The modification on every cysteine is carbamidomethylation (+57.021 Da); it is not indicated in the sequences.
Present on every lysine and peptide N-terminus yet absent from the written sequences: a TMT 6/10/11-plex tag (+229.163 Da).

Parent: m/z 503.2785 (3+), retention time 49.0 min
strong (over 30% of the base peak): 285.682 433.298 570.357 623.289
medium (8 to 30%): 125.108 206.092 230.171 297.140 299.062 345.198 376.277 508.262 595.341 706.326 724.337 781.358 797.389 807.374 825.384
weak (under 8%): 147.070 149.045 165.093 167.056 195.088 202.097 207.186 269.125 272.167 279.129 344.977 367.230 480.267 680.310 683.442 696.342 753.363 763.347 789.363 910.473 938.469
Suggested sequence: N[Deamidated]YDTTIHGK (confidence 0.99)
Mods: deamidation on N1
Elemental formula: C61[13C]8H108N14[15N]2O21
Precursor error: +3.5 ppm
Backbone bonds with an ion: 8 of 8
Observed mass: 1506.814 Da
Identified fragments: 195.088 (internal HG), 230.171 (tag ion), 285.682 (y3 2+), 345.198 (b1), 376.277 (y1), 433.298 (y2), 480.267 (a2), 508.262 (b2), 570.357 (y3), 623.289 (b3), 683.442 (y4), 696.342 (a4), 706.326 (b4-H2O), 724.337 (b4), 797.389 (a5), 807.374 (b5-H2O), 825.384 (b5), 910.473 (a6), 938.469 (b6)

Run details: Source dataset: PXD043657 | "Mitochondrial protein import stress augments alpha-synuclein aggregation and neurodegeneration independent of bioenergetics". The analysed material came from Mus musculus. Sample details: material: spinal cord, Triton X-100 insoluble fraction; extract: 0.5% Triton X-100 insoluble fraction. Enzyme: trypsin. The measurements were made on Orbitrap Fusion Lumos.